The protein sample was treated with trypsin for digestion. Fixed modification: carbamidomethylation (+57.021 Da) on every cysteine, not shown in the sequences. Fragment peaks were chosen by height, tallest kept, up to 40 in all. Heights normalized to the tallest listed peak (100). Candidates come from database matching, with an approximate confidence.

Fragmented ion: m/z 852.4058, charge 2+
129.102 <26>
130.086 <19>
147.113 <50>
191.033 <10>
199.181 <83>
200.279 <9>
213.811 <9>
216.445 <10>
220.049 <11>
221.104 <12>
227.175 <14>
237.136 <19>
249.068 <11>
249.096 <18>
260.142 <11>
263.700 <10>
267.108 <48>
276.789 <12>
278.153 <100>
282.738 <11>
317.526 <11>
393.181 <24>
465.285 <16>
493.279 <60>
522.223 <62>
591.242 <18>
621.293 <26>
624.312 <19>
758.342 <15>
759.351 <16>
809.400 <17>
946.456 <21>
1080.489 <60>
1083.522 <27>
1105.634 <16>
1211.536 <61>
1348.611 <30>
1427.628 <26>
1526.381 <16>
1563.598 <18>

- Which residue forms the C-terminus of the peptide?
  K, lysine.

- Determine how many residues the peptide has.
  14 residues long.

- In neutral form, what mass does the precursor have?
  Mass (neutral) 1702.797 Da, computed as (m/z − 1.00728) × 2.

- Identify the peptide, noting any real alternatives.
  IIEHMNAHHVEDMK
Confidence: very strong, 99%

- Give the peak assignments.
  y1-H2O at 129.102, y1-NH3 at 130.086, y1 at 147.113, a2 at 199.181, b2 at 227.175, int HV at 237.136, int EH-H2O at 249.096, y2-H2O at 260.142, int EH at 267.108, y2 at 278.153, y3 at 393.181, a4 at 465.285, b4 at 493.279, y4 at 522.223, y5 at 621.293, b5 at 624.312, y6 at 758.342, b7 at 809.400, b8 at 946.456, y9 at 1080.489, b9 at 1083.522, y10 at 1211.536

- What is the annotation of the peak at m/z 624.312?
  Peak at m/z 624.312, assigned b5: the first 5 residues (IIEHM), charge 1+.